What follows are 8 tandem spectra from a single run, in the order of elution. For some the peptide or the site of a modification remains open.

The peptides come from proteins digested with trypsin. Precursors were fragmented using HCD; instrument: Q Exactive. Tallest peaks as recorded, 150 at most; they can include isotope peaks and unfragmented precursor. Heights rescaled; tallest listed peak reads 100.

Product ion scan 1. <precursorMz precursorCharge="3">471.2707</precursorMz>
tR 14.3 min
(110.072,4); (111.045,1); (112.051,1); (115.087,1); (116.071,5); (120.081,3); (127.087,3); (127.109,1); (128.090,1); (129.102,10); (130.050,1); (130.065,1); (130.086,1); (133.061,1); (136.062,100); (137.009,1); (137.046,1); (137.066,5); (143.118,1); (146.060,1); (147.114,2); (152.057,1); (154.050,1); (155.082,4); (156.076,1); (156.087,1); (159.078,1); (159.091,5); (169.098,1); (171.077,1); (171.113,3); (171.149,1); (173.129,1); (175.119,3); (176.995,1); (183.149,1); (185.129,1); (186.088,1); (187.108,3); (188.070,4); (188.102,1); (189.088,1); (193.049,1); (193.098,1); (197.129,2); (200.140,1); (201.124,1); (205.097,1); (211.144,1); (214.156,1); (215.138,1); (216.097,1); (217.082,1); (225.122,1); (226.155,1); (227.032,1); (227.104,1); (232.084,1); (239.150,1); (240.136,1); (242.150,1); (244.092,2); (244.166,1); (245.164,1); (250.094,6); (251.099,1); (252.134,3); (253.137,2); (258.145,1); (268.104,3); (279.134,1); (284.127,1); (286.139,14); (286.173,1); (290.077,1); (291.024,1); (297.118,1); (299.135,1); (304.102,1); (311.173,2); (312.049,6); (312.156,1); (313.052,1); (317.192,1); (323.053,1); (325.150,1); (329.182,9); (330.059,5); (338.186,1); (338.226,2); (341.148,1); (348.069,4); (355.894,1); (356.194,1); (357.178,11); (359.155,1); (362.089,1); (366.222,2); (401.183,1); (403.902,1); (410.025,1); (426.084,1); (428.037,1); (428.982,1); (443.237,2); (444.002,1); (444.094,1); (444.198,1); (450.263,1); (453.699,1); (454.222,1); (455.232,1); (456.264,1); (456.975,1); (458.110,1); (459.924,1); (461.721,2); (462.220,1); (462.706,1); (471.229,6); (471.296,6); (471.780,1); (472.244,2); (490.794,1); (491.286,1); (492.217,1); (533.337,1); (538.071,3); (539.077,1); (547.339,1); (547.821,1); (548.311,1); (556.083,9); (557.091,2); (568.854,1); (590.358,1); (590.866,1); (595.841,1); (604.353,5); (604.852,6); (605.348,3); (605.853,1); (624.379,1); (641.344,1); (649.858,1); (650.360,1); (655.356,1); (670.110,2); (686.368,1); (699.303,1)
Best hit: not identified

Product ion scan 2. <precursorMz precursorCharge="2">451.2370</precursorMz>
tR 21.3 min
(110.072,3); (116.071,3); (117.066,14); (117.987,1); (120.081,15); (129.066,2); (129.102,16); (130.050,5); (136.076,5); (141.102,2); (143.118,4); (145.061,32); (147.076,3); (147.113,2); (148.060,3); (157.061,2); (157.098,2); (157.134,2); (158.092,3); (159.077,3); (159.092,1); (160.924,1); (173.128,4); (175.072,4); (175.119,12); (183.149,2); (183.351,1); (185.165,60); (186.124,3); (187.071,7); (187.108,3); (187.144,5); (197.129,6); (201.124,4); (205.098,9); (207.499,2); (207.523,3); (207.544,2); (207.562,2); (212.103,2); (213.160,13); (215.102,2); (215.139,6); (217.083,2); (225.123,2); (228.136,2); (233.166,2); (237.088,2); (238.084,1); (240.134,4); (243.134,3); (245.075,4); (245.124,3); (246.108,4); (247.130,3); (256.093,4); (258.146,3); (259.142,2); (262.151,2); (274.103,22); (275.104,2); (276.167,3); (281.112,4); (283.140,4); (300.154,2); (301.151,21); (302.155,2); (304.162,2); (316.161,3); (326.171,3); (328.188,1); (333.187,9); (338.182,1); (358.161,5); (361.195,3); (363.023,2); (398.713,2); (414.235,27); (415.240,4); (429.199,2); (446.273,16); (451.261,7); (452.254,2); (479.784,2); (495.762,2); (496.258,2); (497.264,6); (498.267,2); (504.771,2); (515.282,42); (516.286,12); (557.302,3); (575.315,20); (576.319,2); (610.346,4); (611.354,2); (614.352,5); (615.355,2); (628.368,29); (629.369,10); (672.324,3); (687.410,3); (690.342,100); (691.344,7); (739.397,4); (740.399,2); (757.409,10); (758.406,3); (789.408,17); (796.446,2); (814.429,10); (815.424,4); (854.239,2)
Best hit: no confident match
Some peaks fit a peptide that may have been co-isolated: LVDELASR, charge 2, m/z 451.75; its peaks: 175.119 [y1]; 213.160 [b2]; 262.151 [y2]; 328.188 [b3]; 333.187 [y3]; 446.273 [y4]; 575.315 [y5]; 690.342 [y6]; 789.408 [y7]

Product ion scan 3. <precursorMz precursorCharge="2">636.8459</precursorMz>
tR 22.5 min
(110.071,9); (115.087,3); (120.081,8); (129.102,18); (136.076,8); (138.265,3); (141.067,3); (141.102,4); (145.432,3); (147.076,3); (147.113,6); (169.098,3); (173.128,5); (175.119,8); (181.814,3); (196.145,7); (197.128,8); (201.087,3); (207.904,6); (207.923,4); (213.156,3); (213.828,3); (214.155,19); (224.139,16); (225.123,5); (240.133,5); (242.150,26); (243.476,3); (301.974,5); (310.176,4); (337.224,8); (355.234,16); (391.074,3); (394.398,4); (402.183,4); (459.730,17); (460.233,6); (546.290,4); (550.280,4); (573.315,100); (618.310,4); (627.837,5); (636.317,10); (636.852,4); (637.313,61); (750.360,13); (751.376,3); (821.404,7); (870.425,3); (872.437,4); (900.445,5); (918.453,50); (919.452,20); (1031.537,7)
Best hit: QLLPAAETQSSK
How sure: 95%
Also possible: none in contention
Bonds covered: 6 of 11
Explained peaks: 147.113 [y1]; 550.280 [y5]; 750.360 [y7]; 821.404 [y8]; 918.453 [y9]; 459.730 [y9^2]; 1031.537 [y10]; 242.150 [b2]; 355.234 [b3]; 129.102 [y1-18]; 900.445 [y9-18]; 224.139 [b2-18]; 225.123 [b2-17]; 337.224 [b3-18]; 214.155 [a2]; 627.837 [prec-18^2]; 141.102 [internal PA-28]; 169.098 [internal PA]; 201.087 [internal AE]; 240.133 [internal PAA]; 460.233 [y9^2+i]; 919.452 [y9+i]

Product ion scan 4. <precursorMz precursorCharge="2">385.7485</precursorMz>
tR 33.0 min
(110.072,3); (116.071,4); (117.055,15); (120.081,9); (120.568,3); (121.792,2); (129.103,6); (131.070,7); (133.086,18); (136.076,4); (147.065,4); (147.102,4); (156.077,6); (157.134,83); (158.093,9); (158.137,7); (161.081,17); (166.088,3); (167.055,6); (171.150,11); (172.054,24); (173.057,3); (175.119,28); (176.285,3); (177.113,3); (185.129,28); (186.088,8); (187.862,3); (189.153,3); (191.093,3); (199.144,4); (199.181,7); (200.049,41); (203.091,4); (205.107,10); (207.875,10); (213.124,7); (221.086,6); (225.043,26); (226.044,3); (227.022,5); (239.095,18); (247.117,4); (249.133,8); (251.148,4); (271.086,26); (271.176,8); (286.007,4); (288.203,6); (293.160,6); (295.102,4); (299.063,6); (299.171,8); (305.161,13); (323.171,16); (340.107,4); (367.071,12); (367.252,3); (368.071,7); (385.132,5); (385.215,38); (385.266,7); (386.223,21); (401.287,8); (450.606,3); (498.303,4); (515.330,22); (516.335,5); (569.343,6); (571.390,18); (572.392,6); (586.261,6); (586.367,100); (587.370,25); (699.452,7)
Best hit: ALANLLR
How sure: 95%
Also possible: none in contention
Bonds covered: 6 of 6
Explained peaks: 175.119 [y1]; 288.203 [y2]; 401.287 [y3]; 515.330 [y4]; 586.367 [y5]; 699.452 [y6]; 185.129 [b2]; 158.093 [y1-17]; 271.176 [y2-17]; 498.303 [y4-17]; 569.343 [y5-17]; 157.134 [a2]; 186.088 [internal AN]; 299.171 [internal LAN]; 158.137 [a2+i]; 516.335 [y4+i]; 587.370 [y5+i]

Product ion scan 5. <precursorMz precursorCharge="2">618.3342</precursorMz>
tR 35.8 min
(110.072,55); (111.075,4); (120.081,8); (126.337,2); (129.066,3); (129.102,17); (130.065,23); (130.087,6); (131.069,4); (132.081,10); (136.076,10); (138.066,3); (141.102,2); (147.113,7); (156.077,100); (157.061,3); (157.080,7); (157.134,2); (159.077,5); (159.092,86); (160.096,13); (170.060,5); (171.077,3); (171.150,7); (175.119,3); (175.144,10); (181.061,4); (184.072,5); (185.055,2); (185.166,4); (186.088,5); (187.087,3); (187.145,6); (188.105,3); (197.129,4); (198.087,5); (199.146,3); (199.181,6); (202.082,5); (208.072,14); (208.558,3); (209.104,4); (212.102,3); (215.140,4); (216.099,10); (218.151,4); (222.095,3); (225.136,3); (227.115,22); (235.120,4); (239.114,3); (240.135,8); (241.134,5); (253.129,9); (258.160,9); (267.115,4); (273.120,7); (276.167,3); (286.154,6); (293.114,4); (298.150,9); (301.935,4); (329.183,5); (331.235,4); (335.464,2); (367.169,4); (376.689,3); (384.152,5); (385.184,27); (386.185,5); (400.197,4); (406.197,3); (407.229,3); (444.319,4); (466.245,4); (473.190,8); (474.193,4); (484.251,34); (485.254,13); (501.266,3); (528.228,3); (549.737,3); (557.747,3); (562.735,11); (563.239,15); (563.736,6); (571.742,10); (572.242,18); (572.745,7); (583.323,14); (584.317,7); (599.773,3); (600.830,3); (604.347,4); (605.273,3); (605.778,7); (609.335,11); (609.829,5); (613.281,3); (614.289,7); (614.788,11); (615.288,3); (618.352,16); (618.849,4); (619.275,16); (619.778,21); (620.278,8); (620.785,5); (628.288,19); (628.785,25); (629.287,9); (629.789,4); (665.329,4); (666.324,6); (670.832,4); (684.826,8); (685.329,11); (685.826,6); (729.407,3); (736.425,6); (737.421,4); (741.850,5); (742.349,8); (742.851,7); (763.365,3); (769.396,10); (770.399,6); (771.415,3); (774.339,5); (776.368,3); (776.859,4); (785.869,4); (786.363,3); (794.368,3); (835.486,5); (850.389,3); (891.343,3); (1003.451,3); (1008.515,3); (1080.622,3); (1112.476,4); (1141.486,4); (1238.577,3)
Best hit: QSGQVYELLAK
How sure: 90%
Also possible: none in contention
Bonds covered: 7 of 10
Explained peaks: 147.113 [y1]; 218.151 [y2]; 331.235 [y3]; 444.319 [y4]; 736.425 [y6]; 216.099 [b2]; 273.120 [b3]; 129.102 [y1-18]; 130.087 [y1-17]; 198.087 [b2-18]; 384.152 [b4-17]; 774.339 [b7-18]; 188.105 [a2]; 609.335 [prec-18^2]; 609.829 [prec-17^2]; 136.076 [imm. Y]; 737.421 [y6+i]

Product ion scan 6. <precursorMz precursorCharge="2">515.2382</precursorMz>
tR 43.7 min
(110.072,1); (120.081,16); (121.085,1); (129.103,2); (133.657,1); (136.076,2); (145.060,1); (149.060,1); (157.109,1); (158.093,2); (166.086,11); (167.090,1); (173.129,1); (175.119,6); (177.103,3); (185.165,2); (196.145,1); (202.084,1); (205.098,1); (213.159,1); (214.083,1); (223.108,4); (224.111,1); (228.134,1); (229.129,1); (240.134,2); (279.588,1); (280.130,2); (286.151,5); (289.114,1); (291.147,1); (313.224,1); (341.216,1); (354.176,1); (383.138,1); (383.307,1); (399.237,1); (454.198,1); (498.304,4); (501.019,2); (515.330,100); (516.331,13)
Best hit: no confident match

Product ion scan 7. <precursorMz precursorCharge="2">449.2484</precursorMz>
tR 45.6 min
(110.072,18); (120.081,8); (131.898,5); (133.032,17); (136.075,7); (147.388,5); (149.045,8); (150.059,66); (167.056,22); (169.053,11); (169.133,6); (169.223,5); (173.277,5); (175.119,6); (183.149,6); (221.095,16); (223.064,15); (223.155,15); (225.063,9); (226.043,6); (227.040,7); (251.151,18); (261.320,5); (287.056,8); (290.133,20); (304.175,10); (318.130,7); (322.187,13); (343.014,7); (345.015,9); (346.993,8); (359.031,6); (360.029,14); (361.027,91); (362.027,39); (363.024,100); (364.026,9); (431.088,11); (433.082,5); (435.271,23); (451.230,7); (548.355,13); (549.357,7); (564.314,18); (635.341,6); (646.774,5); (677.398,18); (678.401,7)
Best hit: YGIELFR
How sure: 95%
Also possible: none in contention
Bonds covered: 5 of 6
Explained peaks: 175.119 [y1]; 322.187 [y2]; 435.271 [y3]; 564.314 [y4]; 677.398 [y5]; 304.175 [y2-18]; 120.081 [imm. F]; 136.075 [imm. Y]; 678.401 [y5+i]

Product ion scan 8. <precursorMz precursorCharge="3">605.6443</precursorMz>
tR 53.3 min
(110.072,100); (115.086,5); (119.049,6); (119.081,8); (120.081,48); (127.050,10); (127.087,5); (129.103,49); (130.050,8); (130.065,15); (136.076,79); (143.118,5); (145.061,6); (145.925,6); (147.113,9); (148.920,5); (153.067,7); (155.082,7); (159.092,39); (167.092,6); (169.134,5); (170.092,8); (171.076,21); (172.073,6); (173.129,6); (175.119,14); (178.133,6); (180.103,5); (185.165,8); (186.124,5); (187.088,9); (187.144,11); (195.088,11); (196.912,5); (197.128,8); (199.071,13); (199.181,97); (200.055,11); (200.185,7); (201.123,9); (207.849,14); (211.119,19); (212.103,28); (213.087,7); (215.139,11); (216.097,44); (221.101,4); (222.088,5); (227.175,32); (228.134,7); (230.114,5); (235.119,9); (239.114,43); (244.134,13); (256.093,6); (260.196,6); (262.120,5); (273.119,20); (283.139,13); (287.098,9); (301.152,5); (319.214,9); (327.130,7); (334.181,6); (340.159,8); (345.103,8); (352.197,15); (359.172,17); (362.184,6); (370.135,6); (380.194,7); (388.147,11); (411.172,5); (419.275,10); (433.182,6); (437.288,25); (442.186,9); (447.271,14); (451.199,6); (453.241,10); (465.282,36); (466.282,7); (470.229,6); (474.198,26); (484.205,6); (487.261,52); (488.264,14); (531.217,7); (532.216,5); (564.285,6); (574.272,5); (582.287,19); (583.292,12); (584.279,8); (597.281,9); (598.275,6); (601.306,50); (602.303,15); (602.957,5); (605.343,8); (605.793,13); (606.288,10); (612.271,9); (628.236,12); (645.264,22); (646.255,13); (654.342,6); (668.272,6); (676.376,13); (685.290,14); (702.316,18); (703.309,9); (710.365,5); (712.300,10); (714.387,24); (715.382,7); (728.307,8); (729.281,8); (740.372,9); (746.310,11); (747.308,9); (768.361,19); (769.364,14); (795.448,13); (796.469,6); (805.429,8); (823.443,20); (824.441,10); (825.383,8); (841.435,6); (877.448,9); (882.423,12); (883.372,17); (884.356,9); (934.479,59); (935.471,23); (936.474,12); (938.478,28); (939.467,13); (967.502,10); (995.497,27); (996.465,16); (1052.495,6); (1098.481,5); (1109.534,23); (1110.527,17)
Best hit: unknown